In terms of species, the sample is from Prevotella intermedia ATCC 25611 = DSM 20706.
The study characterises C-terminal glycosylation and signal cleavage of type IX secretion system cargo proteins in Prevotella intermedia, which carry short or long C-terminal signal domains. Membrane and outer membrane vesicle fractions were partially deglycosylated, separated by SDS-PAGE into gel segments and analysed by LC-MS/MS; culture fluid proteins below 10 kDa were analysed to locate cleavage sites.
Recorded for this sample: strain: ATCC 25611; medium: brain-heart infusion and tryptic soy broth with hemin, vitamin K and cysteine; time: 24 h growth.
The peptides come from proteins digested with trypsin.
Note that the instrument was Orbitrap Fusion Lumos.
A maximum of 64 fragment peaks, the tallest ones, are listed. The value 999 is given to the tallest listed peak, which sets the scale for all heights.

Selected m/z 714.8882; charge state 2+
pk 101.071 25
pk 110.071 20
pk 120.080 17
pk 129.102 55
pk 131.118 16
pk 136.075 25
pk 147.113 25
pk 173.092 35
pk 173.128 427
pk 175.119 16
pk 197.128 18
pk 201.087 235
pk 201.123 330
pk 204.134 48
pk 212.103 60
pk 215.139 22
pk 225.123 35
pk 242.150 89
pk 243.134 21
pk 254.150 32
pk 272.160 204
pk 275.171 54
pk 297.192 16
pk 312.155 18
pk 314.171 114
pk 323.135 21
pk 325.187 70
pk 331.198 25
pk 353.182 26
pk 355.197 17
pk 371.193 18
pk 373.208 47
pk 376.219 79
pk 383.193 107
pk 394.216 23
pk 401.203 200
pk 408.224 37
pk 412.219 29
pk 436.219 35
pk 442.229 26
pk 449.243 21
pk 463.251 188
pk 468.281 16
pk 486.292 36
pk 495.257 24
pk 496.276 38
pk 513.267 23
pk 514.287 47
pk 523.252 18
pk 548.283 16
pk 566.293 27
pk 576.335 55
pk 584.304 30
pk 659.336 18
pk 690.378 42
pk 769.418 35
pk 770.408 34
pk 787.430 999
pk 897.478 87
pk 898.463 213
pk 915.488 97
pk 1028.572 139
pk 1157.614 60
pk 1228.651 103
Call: SIAELQPNISTAGK (confidence 99%)
Mods: none | Matched intensity: 92% | Bonds covered: 12 of 13 | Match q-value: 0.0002
Ions assigned:
imm Q 101.071
y1-18 129.102
y1 147.113
int TA 173.092
a2 173.128
int AE 201.087
b2 201.123
y2 204.134
int PN 212.103
int EL-28 215.139
int EL-18 225.123
int LQ 242.150
int EL 243.134
b3-18 254.150
b3 272.160
y3 275.171
int IAE 314.171
int PNI 325.187
int ELQ-18 353.182
int ELQ 371.193
a4 373.208
y4 376.219
b4-18 383.193
y8(2+) 394.216
b4 401.203
int PNIS 412.219
int AELQ 442.229
y9-18(2+) 449.243
y5 463.251
a5 486.292
b5-18 496.276
int PNIST 513.267
b5 514.287
y6 576.335
int PNISTA 584.304
y7 690.378
y8-18 769.418
y8-17 770.408
y8 787.430
y9-18 897.478
y9-17 898.463
y9 915.488
y10 1028.572
y11 1157.614
y12 1228.651